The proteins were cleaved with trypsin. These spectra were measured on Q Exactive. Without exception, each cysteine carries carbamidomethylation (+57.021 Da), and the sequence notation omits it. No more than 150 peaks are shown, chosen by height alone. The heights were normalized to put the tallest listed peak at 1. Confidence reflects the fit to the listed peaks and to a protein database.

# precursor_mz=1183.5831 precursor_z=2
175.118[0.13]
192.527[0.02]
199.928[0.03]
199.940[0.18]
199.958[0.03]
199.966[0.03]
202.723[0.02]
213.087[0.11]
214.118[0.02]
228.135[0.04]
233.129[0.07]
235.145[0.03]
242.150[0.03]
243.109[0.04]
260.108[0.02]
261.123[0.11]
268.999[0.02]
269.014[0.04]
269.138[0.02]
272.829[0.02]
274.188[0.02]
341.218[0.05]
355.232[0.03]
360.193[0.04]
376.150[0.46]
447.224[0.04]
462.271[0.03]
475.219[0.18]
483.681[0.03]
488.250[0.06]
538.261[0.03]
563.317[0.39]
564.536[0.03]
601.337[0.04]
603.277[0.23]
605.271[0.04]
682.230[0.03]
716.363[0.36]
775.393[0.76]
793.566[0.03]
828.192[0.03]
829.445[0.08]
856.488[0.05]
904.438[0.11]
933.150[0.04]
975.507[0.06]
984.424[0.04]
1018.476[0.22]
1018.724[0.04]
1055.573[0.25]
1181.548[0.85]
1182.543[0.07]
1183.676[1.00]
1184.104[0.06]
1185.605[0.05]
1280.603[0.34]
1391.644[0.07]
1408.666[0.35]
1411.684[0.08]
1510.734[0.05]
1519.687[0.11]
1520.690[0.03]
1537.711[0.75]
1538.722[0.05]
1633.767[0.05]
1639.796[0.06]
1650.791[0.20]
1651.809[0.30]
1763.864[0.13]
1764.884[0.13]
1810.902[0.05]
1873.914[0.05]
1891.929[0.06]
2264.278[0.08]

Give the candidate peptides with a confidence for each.
DPYVQLLEQVYNEPDTTSVR
Match confidence: firm, 99%
Alternatives: n/a

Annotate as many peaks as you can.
{"175.118": "y1 +R", "274.188": "y2 +V", "462.271": "y4 +TS", "563.317": "y5 +T", "775.393": "y7 +PD", "904.438": "y8 +E", "1018.476": "y9 +N", "1181.548": "y10 +Y", "1280.603": "y11 +V", "1408.666": "y12 +Q", "1537.711": "y13 +E", "1650.791": "y14 +L", "1763.864": "y15 +L", "1891.929": "y16 +Q", "213.087": "b2 +DP", "376.150": "b3 +Y", "475.219": "b4 +V", "603.277": "b5 +Q", "716.363": "b6 +L", "829.445": "b7 +L", "1185.605": "b10 +EQV", "1391.644": "y12-NH3", "1519.687": "y13-H2O", "1633.767": "y14-NH3", "1873.914": "y16-H2O", "447.224": "a4", "228.135": "VQ internal", "233.129": "PY-CO internal", "242.150": "QL internal", "261.123": "PY internal", "341.218": "VQL internal", "355.232": "QLL internal", "360.193": "PYV internal", "488.250": "PYVQ internal", "601.337": "PYVQL internal", "1182.543": "y10 isotope", "1520.690": "y13-H2O isotope", "1538.722": "y13 isotope"}

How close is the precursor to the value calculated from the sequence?
The calculated m/z is 1183.5792, so the error is +3.3 ppm.

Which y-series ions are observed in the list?
y1, y2, y4, y5, y7, y8, y9, y10, y11, y12, y13, y14, y15 and y16.

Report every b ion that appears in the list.
b2, b3, b4, b5, b6, b7 and b10.